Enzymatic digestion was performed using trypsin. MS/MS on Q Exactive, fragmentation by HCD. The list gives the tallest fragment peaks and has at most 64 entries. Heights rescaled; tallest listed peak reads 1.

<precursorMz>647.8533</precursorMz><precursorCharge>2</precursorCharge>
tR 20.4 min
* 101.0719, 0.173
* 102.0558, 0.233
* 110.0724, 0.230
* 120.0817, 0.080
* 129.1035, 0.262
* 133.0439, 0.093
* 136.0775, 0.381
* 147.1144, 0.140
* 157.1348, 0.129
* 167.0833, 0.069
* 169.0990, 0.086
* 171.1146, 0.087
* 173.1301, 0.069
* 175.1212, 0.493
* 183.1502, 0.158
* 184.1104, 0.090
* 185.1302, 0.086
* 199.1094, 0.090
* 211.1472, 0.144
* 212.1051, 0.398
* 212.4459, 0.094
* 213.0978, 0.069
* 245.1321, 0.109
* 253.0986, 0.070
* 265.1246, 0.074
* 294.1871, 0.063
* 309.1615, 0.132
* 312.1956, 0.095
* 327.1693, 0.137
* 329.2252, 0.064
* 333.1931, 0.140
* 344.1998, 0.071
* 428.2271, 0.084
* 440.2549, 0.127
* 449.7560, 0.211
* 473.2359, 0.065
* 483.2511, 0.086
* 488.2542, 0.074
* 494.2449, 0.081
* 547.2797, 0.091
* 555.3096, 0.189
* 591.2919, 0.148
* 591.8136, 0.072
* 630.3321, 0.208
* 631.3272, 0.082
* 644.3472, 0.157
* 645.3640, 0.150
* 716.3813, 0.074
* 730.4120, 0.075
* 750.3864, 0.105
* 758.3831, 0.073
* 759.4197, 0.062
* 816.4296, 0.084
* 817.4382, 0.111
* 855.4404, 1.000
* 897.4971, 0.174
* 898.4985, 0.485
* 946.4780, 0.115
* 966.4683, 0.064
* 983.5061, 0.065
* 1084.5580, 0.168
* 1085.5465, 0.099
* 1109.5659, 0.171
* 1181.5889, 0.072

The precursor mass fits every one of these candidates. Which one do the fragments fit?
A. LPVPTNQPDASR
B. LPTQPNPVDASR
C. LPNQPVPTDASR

B

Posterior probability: 99%
What each peak is: 101.0719 imm(Q); 175.1212 y(1); 183.1502 a(2); 211.1472 b(2); 245.1321 y(2)-NH3; 294.1871 b(3)-H2O; 309.1615 internal PNP; 312.1956 b(3); 327.1693 internal PTQ; 333.1931 y(3); 428.2271 y(8)++; 440.2549 b(4); 483.2511 y(9)-H2O++; 547.2797 y(5); 591.2919 y(11)++; 644.3472 y(6); 730.4120 b(7)-H2O; 758.3831 y(7); 855.4404 y(8); 966.4683 y(9)-NH3; 983.5061 y(9); 1084.5580 y(10); 1181.5889 y(11)